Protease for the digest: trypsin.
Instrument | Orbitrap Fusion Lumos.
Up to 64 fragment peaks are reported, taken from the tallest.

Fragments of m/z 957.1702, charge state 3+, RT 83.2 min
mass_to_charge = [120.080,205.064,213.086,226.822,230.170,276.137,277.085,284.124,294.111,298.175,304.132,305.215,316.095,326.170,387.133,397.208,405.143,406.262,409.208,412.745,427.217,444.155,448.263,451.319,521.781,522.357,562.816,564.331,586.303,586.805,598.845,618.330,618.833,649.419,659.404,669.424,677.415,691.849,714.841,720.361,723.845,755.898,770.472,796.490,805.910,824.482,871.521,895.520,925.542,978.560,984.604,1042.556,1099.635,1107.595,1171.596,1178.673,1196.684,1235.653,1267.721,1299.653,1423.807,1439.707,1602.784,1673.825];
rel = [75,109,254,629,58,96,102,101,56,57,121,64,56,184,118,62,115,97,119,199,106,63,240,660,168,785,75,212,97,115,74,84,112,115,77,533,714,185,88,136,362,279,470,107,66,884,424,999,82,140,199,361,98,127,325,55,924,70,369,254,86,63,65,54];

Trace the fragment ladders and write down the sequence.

Charge 3+ and m/z 957.1702 put the neutral mass of the precursor at 2868.489 Da.

The y-ion series, read from the C-terminus, with a start of 19.018 (water plus a proton):
y1 451.319: +432.301 = K(+304.21)
y2 522.357: +71.038 = A
y3 669.424: +147.067 = F
y4 770.472: +101.048 = T
y5 871.521: +101.049 = T
y6 984.604: +113.083 = L/I
y7 1099.635: +115.031 = D
y8 1196.684: +97.049 = P
y9 1267.721: +71.037 = A
y 1423.807: +156.086 = a gap, perhaps R, or G + V
Delta (MH+ - last y): 1445.69 = an open gap

b series (read from the N-terminus; start 1.007, a proton):
b1 406.262: +405.255 = T with the terminal +304.21
b3 564.331: +158.069 = a gap, perhaps A + S, or G + T
b4 677.415: +113.084 = L/I
b5 824.482: +147.067 = F
b6 895.520: +71.038 = A
b7 1042.556: +147.036 = M(+15.99)
b8 1171.596: +129.040 = E
b9 1299.653: +128.057 = Q
b 1602.784: +303.131 = a gap, perhaps M(+15.99) + R
b 1673.825: +71.041 = A

Between the cleavages of b 1299.653 and y 1423.807, by the precursor mass: 147.04 = M(+15.99)

Combined: [+304.2071]-T{158.069}LFAM[+15.9949]EQM[+15.9949]{156.086}APDLTTFAK[+304.2071]. These steps give only the mass of each gap. I and L are not distinguished.

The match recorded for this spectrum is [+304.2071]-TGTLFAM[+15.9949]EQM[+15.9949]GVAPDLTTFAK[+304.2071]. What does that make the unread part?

158.069: GT, 158.069 by calculation
156.086: GV, 156.090 by calculation
The whole peptide comes to 2868.490 Da, against 2868.489 measured.

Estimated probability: 99%
Fragment matches:
ion	m/z
b6	895.52
y8	1196.68
b5	824.48
y2	522.36
b4	677.42
y1	451.32
y3	669.42
y4	770.47
y5	871.52
y9	1267.72
b7	1042.56
b8	1171.60
b9	1299.65
internal-PD	213.09
b3	564.33
y6	984.60
internal-PDL	326.17
b7-64	978.56
b8-64	1107.60
internal-M[+15.9949]GV	304.13
internal-M[+15.9949]EQ-18	387.13
a4	649.42
internal-M[+15.9949]EQ	405.14
internal-M[+15.9949]G	205.06
a5	796.49
internal-PDLT	427.22
internal-M[+15.9949]E	277.09
internal-APD	284.12
y7	1099.64
b1	406.26
y11	1423.81
b4-18	659.40
imm F	120.08
y8^2	598.85
b9-64	1235.65
b12	1602.78
whole tag	305.22
b11-64	1439.71
internal-APDL	397.21
y8-18	1178.67
b13	1673.83